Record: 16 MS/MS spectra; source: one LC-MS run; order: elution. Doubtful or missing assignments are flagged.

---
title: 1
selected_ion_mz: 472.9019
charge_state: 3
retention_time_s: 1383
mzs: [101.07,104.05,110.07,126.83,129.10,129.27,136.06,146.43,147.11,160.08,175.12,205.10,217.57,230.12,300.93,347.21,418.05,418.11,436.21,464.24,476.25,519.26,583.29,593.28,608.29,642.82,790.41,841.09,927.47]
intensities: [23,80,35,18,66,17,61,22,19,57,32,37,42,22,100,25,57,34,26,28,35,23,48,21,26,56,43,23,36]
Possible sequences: {"MTQQHSNIETAR via the M+1 peak": 0.99}
Chemical formula: C56H94N20O21S | Organism: Leuconostoc gasicomitatum
Labelled peaks: 101.07 imm(Q), 104.05 imm(M), 110.07 imm(H), 175.12 y1, 205.10 a2, 230.12 y4-NH3 2+, 347.21 y3, 464.24 y8 2+, 476.25 y4, 519.26 y9-H2O 2+, 583.29 y10-H2O 2+, 642.82 y11 2+, 790.41 y7, 927.47 y8

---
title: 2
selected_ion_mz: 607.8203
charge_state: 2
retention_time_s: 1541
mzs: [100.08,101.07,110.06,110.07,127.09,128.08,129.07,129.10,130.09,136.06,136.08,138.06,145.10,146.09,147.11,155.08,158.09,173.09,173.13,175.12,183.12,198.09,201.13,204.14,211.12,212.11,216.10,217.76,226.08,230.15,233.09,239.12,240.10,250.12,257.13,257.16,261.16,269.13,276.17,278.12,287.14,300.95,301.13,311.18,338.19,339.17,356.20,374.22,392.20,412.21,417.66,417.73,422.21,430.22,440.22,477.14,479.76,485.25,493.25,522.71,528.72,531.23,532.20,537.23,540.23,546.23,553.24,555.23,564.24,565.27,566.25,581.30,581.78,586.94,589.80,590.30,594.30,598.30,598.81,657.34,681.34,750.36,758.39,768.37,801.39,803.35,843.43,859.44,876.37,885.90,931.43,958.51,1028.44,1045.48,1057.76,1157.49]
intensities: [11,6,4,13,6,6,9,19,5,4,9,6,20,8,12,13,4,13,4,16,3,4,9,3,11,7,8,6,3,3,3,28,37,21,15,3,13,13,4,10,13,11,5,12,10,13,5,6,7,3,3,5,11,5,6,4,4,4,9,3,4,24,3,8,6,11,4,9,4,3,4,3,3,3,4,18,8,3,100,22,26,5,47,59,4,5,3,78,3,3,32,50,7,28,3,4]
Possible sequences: {"QQVTTN(-nh3)GQVTR": 0.50, "QQVTTNGQ(-nh3)VTR": 0.20}
Labelled peaks, assuming the first: 101.07 a1, 158.09 y1-NH3, 175.12 y1, 239.12 b2-H2O, 240.10 b2-NH3, 257.13 b2, 276.17 y2, 338.19 b3-H2O, 339.17 b3-NH3, 356.20 b3, 430.22 y8 2+, 440.22 b4-NH3, 479.76 y9 2+, 598.81 p-H2O 2+, 657.34 y6, 758.39 y7, 859.44 y8, 958.51 y9

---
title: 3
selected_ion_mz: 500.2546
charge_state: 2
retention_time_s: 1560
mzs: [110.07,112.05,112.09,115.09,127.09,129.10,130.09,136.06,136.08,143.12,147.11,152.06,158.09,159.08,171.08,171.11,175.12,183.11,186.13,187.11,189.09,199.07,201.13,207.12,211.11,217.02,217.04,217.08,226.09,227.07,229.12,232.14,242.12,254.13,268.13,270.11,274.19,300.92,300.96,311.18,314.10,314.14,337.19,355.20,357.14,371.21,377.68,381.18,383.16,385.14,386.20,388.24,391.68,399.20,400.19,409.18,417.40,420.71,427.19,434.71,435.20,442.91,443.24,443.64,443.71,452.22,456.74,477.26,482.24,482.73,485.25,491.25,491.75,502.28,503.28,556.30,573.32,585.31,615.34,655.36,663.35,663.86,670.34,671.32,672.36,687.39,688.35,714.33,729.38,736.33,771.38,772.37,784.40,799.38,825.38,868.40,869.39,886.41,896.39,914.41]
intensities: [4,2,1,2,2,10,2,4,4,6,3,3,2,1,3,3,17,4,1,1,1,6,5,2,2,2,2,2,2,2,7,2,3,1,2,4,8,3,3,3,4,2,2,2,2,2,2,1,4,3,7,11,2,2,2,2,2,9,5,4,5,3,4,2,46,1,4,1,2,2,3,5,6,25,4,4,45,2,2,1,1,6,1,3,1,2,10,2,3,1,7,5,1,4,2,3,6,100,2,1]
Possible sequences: {"IDT(-h2o)DANNVR": 0.85}
Chemical formula: C40H66N14O16
Labelled peaks: 112.09 imm(R-NH3), 158.09 y1-NH3, 171.08 DT(-h2o)-CO internal, 175.12 y1, 199.07 DT(-h2o) internal, 201.13 a2, 211.11 b2-H2O, 229.12 b2, 270.11 T(-h2o)DA internal, 274.19 y2, 314.10 DT(-h2o)D internal, 371.21 y3-NH3, 377.68 y7-NH3 2+, 385.14 DT(-h2o)DA internal, 386.20 y7 2+, 388.24 y3, 399.20 ANNV internal, 409.18 b4-H2O, 427.19 b4, 434.71 y8-H2O 2+, 435.20 y8-NH3 2+, 443.71 y8 2+, 485.25 y4-NH3, 491.25 p-H2O 2+, 491.75 p-H2O 2+ M+1, 502.28 y4, 556.30 y5-NH3, 573.32 y5, 670.34 y6-H2O, 671.32 y6-NH3, 688.35 y6, 771.38 y7, 868.40 y8-H2O, 869.39 y8-NH3, 886.41 y8

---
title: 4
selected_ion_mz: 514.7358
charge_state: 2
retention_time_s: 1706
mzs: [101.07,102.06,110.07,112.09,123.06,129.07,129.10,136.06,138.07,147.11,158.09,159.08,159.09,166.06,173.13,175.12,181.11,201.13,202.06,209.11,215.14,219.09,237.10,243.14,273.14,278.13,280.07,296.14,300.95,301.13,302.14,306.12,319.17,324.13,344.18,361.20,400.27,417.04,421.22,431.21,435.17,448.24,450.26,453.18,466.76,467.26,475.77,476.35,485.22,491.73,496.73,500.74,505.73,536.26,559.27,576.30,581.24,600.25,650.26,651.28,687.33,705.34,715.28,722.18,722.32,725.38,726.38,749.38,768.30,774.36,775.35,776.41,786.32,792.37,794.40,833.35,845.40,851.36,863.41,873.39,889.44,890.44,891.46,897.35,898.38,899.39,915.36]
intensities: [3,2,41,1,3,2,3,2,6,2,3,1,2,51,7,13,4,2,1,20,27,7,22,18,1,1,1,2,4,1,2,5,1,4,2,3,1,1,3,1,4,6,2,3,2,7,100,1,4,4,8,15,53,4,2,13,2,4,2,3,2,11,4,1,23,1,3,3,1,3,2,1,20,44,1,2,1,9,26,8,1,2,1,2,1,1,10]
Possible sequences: {"(fo)-HASEQSWR": 0.90}
Chemical formula: C43H61N15O15 | Organism: Leuconostoc gasicomitatum
Labelled peaks: 101.07 imm(Q), 102.06 imm(E), 110.07 imm(H), 112.09 imm(R-NH3), 138.07 a1, 158.09 y1-NH3, 159.08 AS internal, 159.09 imm(W), 166.06 b1, 175.12 y1, 209.11 a2, 219.09 b2-H2O, 237.10 b2, 296.14 a3, 306.12 b3-H2O, 324.13 b3, 344.18 y2-NH3, 361.20 y2, 431.21 y3-NH3, 435.17 b4-H2O, 448.24 y3, 453.18 b4, 505.73 p-H2O 2+, 559.27 y4-NH3, 576.30 y4, 581.24 b5, 650.26 b6-H2O, 687.33 y5-H2O, 705.34 y5, 774.36 y6-H2O, 775.35 y6-NH3, 792.37 y6, 845.40 y7-H2O, 863.41 y7

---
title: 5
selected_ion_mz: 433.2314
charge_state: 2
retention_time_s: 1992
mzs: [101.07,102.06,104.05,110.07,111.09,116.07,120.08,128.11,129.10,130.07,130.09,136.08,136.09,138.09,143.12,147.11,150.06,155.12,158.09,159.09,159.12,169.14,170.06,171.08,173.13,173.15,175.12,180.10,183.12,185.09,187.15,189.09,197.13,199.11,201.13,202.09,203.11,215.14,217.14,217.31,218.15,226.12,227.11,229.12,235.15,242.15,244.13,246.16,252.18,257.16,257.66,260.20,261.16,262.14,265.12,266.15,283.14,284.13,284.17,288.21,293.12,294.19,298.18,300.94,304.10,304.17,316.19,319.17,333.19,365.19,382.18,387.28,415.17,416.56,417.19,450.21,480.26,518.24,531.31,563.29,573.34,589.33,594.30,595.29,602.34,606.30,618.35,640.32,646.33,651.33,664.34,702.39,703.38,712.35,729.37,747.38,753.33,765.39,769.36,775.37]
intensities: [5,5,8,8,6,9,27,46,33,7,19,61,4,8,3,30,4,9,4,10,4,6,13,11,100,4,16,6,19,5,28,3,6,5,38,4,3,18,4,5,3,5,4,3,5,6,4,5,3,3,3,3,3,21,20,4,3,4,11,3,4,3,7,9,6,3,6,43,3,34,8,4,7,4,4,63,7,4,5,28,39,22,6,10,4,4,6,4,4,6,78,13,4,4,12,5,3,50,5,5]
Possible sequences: {"VTTLMGDK via the M+1 peak": 0.90}
Chemical formula: C36H65N9O13S
Labelled peaks: 104.05 imm(M), 129.10 y1-H2O, 130.09 y1-NH3, 147.11 y1, 173.13 a2, 183.12 b2-H2O, 185.09 TT-H2O internal, 187.15 TL-CO internal, 197.13 TL-H2O internal, 201.13 b2, 203.11 TT internal, 215.14 TL internal, 244.13 y2-H2O, 262.14 y2, 284.17 b3-H2O, 298.18 TTL-H2O internal, 304.10 MGD internal, 316.19 TTL internal, 319.17 y3, 417.19 LMGD internal, 450.21 y4, 563.29 y5, 646.33 y6-H2O, 664.34 y6, 747.38 y7-H2O, 765.39 y7

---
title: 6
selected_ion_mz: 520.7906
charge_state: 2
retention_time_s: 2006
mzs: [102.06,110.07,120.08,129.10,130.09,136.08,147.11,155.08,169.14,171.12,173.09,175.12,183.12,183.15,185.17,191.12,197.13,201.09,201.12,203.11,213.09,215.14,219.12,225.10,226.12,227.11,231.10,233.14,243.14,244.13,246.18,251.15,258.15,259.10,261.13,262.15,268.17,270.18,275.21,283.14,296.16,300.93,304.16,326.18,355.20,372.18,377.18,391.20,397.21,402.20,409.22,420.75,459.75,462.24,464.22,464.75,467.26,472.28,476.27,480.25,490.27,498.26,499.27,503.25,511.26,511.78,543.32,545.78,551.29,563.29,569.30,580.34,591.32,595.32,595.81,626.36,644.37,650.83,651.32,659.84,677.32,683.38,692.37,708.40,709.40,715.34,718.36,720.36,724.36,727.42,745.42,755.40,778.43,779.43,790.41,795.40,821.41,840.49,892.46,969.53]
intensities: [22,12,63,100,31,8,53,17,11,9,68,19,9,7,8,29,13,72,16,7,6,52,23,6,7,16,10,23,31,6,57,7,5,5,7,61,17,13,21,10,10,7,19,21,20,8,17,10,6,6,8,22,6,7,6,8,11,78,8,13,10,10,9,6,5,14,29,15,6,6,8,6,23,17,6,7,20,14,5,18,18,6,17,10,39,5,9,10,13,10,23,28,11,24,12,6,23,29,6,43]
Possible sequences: {"AEIT(-h2o)TAPEVK": 0.50, "AEITT(-h2o)APEVK": 0.10}
Labelled peaks, assuming the first: 102.06 imm(E), 129.10 y1-H2O, 130.09 y1-NH3, 147.11 y1, 173.09 a2, 201.09 b2, 246.18 y2, 296.16 b3-H2O, 326.18 EIT(-h2o) internal, 355.20 y7-H2O 2+, 397.21 b4, 420.75 y8 2+, 472.28 y4, 476.27 y9-H2O 2+, 480.25 b5-H2O, 498.26 b5, 511.78 p-H2O 2+, 543.32 y5, 551.29 b6-H2O, 569.30 b6, 626.36 y6-H2O, 644.37 y6, 709.40 y7-H2O, 795.40 b8, 840.49 y8, 969.53 y9

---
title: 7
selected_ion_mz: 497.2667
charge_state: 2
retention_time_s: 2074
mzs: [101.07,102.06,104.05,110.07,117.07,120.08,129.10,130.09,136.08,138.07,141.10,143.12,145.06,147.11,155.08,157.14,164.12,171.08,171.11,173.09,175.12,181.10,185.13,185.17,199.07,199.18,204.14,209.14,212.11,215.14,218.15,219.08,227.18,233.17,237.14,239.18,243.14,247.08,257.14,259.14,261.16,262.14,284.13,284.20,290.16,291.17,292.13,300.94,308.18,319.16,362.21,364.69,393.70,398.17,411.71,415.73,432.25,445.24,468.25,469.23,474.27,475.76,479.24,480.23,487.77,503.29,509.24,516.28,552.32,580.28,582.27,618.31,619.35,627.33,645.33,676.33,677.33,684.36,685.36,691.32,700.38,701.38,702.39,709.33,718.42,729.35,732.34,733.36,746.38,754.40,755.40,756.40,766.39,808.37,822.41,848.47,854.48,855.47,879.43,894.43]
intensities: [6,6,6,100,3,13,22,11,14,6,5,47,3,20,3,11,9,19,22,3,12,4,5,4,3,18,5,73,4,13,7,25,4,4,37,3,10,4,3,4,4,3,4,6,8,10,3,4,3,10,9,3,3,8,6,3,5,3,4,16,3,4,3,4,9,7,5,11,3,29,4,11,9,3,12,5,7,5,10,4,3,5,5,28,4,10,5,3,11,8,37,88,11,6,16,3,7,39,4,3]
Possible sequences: {"GLLEAM(ox)ASGK via the M+1 peak": 0.99}
Chemical formula: C41H73N11O15S
Labelled peaks: 102.06 imm(E), 104.05 imm(M), 129.10 y1-H2O, 130.09 y1-NH3, 143.12 a2, 147.11 y1, 171.11 b2, 204.14 y2, 284.20 b3, 291.17 y3, 362.21 y4, 411.71 y8 2+, 445.24 y5-CH4SO, 468.25 y9 2+, 509.24 y5, 516.28 y6-CH4SO, 580.28 y6, 645.33 y7-CH4SO, 691.32 y7-H2O, 709.33 y7, 822.41 y8

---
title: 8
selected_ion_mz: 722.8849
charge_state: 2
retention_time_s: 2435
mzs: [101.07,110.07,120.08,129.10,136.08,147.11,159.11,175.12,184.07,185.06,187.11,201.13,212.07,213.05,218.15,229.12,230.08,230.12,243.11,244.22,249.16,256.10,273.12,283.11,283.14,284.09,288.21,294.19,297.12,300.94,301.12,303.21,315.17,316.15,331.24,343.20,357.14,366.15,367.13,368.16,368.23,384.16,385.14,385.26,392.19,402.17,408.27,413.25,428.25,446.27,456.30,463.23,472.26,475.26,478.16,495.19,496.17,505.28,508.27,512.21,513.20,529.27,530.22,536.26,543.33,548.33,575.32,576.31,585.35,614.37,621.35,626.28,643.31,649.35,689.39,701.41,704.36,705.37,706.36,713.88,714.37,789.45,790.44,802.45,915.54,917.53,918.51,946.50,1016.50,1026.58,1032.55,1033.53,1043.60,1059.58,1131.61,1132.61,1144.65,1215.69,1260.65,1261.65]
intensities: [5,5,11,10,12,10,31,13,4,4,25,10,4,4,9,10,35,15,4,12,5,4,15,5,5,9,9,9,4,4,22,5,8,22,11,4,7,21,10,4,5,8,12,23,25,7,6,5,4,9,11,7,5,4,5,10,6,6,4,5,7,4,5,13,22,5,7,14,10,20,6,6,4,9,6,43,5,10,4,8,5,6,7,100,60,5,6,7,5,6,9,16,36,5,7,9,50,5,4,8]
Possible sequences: {"NN(deam)ATQLTSASAPIR": 0.85, "N(deam)NATQLTSASAPIR": 0.15}
Chemical formula: C59H101N19O23 | Organism: Leuconostoc gasicomitatum
Labelled peaks, assuming the first: 101.07 imm(Q), 175.12 y1, 212.07 b2-H2O, 213.05 b2-NH3, 230.08 b2, 230.12 TQ internal, 273.12 a3, 283.11 b3-H2O, 284.09 b3-NH3, 288.21 y2, 301.12 b3, 343.20 TQL internal, 368.23 y3-NH3, 384.16 b4-H2O, 385.14 b4-NH3, 385.26 y3, 402.17 b4, 456.30 y4, 512.21 b5-H2O, 513.20 b5-NH3, 530.22 b5, 543.33 y5, 614.37 y6, 626.28 b6-NH3, 643.31 b6, 701.41 y7, 713.88 p-H2O 2+, 714.37 p-NH3 2+, 802.45 y8, 915.54 y9, 1043.60 y10, 1144.65 y11, 1215.69 y12

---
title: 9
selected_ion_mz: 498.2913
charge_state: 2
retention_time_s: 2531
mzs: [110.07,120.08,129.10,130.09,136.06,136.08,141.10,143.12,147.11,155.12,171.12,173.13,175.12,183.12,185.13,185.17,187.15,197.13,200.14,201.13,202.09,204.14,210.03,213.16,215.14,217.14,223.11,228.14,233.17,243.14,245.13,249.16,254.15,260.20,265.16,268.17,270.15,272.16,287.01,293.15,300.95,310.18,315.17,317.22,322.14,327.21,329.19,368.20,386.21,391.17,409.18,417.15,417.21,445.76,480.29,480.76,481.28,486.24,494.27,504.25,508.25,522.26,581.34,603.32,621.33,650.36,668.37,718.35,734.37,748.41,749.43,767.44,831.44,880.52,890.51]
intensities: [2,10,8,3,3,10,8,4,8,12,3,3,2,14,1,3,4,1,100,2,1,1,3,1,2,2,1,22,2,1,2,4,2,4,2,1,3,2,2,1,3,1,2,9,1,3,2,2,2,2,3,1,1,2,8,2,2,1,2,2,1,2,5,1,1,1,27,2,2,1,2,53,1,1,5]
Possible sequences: {"NIVSTYGLK via the M+1 peak": 0.99}
Chemical formula: C45H75N11O14
Labelled peaks: 129.10 y1-H2O, 130.09 y1-NH3, 136.08 imm(Y), 143.12 GL-CO internal, 147.11 y1, 171.12 GL internal, 185.17 IV-CO internal, 200.14 a2, 213.16 IV internal, 228.14 b2, 260.20 y2, 310.18 b3-NH3, 317.22 y3, 322.14 TYG internal, 327.21 b3, 409.18 STYG internal, 480.29 y4, 581.34 y5, 650.36 y6-H2O, 668.37 y6, 718.35 b7-NH3, 749.43 y7-H2O, 767.44 y7, 831.44 b8-NH3, 880.52 y8

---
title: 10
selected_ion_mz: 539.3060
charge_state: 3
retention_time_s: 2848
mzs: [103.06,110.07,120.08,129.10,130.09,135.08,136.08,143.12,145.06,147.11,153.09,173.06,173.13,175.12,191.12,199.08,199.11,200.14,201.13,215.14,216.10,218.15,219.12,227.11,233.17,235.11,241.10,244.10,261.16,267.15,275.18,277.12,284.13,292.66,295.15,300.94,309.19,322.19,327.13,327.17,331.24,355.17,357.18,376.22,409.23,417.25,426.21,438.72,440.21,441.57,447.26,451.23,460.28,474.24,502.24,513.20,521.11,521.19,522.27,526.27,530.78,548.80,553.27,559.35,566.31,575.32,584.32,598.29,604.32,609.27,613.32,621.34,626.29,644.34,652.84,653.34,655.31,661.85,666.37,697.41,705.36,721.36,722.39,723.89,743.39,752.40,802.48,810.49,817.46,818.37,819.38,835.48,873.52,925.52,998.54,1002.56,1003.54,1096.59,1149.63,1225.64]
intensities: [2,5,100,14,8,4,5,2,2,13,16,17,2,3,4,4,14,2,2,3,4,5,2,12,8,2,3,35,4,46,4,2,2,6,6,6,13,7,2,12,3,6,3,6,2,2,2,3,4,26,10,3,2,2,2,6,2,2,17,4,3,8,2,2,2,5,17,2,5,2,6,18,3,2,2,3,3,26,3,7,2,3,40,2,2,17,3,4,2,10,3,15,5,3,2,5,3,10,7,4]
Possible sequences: {"IGNS(-h2o)LFEADKVELAK": 0.35}
Labelled peaks: 120.08 imm(F), 129.10 y1-H2O, 130.09 y1-NH3, 143.12 a2, 147.11 y1, 200.14 y2-H2O, 201.13 y2-NH3, 218.15 y2, 241.10 GNS(-h2o) internal, 267.15 b3-H2O, 331.24 y3, 460.28 y4, 559.35 y5, 566.31 y10-H2O 2+, 575.32 y10 2+, 666.37 y12 2+, 743.39 y14-NH3 2+, 802.48 y7, 873.52 y8, 1002.56 y9, 1149.63 y10

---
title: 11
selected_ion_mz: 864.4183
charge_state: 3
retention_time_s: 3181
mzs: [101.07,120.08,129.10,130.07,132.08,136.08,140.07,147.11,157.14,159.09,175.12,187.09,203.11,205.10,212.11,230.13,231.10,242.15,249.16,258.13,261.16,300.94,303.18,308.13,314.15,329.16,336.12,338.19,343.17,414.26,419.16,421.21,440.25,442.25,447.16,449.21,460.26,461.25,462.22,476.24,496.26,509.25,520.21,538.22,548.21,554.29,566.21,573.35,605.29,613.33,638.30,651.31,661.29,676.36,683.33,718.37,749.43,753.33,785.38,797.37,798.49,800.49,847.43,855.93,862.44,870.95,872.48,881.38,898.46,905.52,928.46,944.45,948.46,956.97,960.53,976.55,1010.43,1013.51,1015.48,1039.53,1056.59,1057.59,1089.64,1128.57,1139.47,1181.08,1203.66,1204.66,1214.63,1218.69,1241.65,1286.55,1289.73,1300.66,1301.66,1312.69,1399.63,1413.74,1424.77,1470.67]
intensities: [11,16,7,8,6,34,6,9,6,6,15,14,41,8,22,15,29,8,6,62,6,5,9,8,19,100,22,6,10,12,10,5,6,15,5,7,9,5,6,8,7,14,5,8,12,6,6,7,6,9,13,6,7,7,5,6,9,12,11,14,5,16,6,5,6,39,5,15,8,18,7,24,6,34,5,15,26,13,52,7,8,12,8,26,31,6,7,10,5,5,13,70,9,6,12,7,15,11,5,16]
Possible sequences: {"TEN(deam)GYIGDPTETALIAFNENHQR": 0.95}
Chemical formula: C111H167N31O41
Labelled peaks: 101.07 imm(Q), 120.08 imm(F), 136.08 imm(Y), 175.12 y1, 203.11 a2, 231.10 b2, 303.18 y2, 336.12 N(deam)GY internal, 440.25 y3, 449.21 N(deam)GYI internal, 538.22 a5, 548.21 b5-H2O, 554.29 y4, 566.21 b5, 613.33 PTETAL internal, 661.29 b6-H2O, 683.33 y5, 797.37 y6, 870.95 y15 2+, 928.46 y16 2+, 944.45 y7, 948.46 y17-NH3 2+, 956.97 y17 2+, 1013.51 y18 2+, 1015.48 y8, 1128.57 y9, 1181.08 y21 2+, 1241.65 y10, 1312.69 y11, 1413.74 y12

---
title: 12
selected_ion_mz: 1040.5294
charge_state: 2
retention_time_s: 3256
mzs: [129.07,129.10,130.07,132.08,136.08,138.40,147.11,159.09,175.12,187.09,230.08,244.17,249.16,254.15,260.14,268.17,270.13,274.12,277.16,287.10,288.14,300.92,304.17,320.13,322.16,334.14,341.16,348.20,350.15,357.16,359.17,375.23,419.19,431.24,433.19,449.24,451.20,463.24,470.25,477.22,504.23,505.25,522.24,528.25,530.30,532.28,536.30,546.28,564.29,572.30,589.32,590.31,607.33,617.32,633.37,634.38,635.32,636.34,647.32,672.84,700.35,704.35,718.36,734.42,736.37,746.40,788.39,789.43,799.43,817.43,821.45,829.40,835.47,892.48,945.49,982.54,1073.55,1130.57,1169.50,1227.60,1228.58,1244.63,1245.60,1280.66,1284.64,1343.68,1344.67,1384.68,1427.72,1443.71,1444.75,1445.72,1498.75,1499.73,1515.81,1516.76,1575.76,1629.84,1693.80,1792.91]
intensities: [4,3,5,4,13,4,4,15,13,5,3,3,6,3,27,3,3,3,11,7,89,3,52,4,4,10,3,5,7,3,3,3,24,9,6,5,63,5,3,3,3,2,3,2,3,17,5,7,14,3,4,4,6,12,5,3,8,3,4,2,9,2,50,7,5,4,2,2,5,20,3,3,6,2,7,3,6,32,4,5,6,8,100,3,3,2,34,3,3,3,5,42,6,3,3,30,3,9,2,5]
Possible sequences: {"TWYLATVS(fo)GQQVWIDER": 0.90}
Chemical formula: C95H138N24O29 | Organism: Leuconostoc gelidum
Labelled peaks: 136.08 imm(Y), 159.09 imm(W), 175.12 y1, 249.16 YL-CO internal, 260.14 a2, 270.13 b2-H2O, 277.16 YL internal, 288.14 b2, 304.17 y2, 322.16 WY-CO internal, 348.20 YLA internal, 350.15 WY internal, 419.19 y3, 433.19 b3-H2O, 449.24 YLAT internal, 451.20 b3, 463.24 WYL internal, 532.28 y4, 536.30 a4, 546.28 b4-H2O, 564.29 b4, 607.33 a5, 617.32 b5-H2O, 635.32 b5, 672.84 y11 2+, 700.35 y5-H2O, 718.36 y5, 736.37 b6, 799.43 y6-H2O, 817.43 y6, 945.49 y7, 1073.55 y8, 1130.57 y9, 1227.60 y10-H2O, 1228.58 y10-NH3, 1245.60 y10, 1344.67 y11, 1427.72 y12-H2O, 1445.72 y12, 1498.75 y13-H2O, 1499.73 y13-NH3, 1516.76 y13, 1629.84 y14, 1792.91 y15

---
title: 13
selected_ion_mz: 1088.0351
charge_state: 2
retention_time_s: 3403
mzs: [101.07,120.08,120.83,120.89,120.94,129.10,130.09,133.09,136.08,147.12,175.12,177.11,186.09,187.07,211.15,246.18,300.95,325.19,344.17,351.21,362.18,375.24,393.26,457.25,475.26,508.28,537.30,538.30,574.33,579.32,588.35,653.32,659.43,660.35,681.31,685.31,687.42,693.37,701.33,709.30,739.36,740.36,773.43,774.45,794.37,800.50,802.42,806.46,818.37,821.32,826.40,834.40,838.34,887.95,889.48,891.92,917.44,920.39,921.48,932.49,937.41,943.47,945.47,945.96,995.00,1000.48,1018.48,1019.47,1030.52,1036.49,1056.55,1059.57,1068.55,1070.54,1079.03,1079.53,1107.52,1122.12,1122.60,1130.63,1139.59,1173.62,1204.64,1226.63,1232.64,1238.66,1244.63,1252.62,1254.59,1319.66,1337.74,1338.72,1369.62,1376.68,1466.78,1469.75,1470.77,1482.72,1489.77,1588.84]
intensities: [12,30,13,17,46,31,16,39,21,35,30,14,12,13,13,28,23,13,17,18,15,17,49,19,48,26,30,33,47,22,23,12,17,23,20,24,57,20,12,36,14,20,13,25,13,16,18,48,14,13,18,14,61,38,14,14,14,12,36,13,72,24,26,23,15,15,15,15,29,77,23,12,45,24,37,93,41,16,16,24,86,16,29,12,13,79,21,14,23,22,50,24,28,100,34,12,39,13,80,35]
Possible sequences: {"N(deam)AVDNGHEVVAFDLNADFVK": 0.98}
Chemical formula: C96H143N25O33 | Organism: Leuconostoc gelidum
Labelled peaks: 120.08 imm(F), 129.10 y1-H2O, 130.09 y1-NH3, 147.12 y1, 186.09 NA internal, 187.07 b2, 246.18 y2, 362.18 DFV internal, 375.24 y3-H2O, 393.26 y3, 508.28 y4, 579.32 y5, 681.31 a7, 685.31 b13 2+, 693.37 y6, 709.30 b7, 802.42 y14 2+, 806.46 y7, 821.32 b8-NH3, 834.40 b16 2+, 838.34 b8, 887.95 y16 2+, 891.92 b17 2+, 920.39 b9-NH3, 921.48 y8, 937.41 b9, 945.47 y17 2+, 995.00 y18 2+, 1018.48 b10-H2O, 1030.52 y19 2+, 1036.49 b10, 1068.55 y9, 1079.03 p-H2O 2+, 1079.53 p-NH3 2+, 1107.52 b11, 1139.59 y10, 1238.66 y11, 1254.59 b12, 1337.74 y12, 1369.62 b13, 1466.78 y13, 1482.72 b14

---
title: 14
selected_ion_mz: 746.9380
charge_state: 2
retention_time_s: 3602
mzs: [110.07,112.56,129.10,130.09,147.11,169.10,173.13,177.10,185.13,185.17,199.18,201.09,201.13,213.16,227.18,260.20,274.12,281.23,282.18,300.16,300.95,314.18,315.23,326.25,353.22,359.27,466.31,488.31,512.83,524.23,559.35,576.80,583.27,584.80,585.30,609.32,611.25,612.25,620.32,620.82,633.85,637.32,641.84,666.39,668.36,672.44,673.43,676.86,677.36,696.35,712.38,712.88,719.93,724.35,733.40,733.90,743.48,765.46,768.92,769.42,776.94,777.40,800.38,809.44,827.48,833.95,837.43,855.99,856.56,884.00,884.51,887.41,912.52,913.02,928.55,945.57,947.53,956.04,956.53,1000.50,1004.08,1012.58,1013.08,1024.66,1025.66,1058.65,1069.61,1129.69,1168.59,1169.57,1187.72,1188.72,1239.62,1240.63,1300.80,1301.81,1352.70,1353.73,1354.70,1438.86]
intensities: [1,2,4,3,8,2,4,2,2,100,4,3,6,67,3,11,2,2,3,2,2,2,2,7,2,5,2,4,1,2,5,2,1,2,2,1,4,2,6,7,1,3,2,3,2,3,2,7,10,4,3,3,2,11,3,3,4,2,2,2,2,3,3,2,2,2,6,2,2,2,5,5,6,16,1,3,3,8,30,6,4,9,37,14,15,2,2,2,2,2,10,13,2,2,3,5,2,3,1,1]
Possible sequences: {"GFSAALDLTGVVLTK via the M+1 peak": 0.35}
Labelled peaks: 129.10 y1-H2O, 130.09 y1-NH3, 147.11 y1, 177.10 a2, 274.12 b3-H2O, 945.57 y9, 1058.65 y10, 1129.69 y11

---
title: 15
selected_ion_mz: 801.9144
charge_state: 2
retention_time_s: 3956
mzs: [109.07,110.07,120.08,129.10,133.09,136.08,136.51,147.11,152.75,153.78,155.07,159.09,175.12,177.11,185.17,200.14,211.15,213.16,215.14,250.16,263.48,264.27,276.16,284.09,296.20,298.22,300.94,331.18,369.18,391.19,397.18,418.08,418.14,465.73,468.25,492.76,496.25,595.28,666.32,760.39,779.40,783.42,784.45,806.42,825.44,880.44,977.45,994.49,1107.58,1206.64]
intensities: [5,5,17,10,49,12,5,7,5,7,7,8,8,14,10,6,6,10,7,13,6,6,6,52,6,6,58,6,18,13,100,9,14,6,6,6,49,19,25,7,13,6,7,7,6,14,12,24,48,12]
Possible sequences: {"DN(-nh3)ALVLNTIAGFDEK": 0.70}
Labelled peaks: 120.08 imm(F), 129.10 y1-H2O, 147.11 y1, 185.17 LV-CO internal, 213.16 LV internal, 215.14 TI internal, 276.16 y2, 284.09 b3, 369.18 a4, 391.19 y3, 397.18 b4, 468.25 a5, 496.25 b5, 595.28 y5, 666.32 y6, 779.40 y7, 806.42 b8-H2O, 880.44 y8, 994.49 y9, 1107.58 y10, 1206.64 y11

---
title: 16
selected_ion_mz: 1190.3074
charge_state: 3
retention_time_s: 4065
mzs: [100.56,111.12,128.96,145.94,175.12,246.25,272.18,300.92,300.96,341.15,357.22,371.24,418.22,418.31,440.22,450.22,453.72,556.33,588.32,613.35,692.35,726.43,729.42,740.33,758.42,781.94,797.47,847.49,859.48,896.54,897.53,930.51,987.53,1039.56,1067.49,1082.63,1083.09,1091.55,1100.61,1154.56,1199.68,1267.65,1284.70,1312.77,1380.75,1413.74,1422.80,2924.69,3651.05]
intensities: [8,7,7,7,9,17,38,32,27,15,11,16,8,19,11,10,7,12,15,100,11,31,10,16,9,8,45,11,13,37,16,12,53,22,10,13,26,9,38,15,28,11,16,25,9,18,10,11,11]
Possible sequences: {"TGVVIATSGPGVGNLVTGLMTASAESDSVVAIGGQVPR via the M+1 peak": 0.85}
Chemical formula: C152H259N43O53S
Labelled peaks: 175.12 y1, 272.18 y2, 357.22 b4, 371.24 y3, 556.33 y5, 613.35 y6, 726.43 y7, 729.42 b8, 797.47 y8, 896.54 y9, 1039.56 b12, 1082.63 y11, 1267.65 y13-NH3, 1284.70 y13, 1413.74 y14, 1422.80 b16

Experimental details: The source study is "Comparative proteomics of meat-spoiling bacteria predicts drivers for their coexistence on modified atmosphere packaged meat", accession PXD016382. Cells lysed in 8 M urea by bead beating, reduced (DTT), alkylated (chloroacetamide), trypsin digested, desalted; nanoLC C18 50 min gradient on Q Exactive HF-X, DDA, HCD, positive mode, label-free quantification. Sample conditions: material: bacterial cells; medium: meat simulation medium; time: exponential growth phase. The protease here was trypsin. Note that the data were acquired on Q Exactive HF-X with HCD fragmentation.